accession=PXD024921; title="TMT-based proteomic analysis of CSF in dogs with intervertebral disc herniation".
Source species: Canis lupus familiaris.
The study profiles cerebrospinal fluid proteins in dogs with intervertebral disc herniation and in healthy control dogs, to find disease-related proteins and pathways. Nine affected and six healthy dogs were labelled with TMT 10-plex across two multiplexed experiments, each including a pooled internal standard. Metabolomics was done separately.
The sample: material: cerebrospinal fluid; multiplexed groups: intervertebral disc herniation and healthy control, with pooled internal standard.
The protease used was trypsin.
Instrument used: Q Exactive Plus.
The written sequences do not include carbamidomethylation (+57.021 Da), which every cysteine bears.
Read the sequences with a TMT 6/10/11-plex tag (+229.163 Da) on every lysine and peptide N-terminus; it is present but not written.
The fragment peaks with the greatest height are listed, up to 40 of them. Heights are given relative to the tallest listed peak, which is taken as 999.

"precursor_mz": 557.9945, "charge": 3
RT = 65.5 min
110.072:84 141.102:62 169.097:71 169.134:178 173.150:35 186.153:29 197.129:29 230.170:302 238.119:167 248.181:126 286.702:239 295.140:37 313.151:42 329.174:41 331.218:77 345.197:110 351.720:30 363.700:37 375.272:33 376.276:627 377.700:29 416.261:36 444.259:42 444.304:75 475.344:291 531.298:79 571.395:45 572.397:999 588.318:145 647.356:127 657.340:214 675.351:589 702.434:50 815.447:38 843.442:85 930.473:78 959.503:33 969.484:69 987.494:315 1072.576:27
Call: DVSGSPASGIPVK [99%]
Elemental formula: C68[13C]8H128N16[15N]2O23
Calculated monoisotopic mass: 1670.9609 Da
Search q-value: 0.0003
Observed mass: 1670.962 Da
Order not fixed by the main ion series: V2-S3, P6-A7
Fragment assignments: int(PA-CO) 141.10, int(PA) 169.10, int(PV-CO) 169.13, int(PV) 197.13, whole tag 230.17, y3++ 286.70, int(GSPA) 313.15, b1+ 345.20, y1+ 376.28, y2+ 475.34, b3+ 531.30, y3+ 572.40, b4+ 588.32, a5+ 647.36, b5-H2O+ 657.34, b5+ 675.35, a7+ 815.45, b7+ 843.44, b8+ 930.47, a9+ 959.50, b9-H2O+ 969.48, b9+ 987.49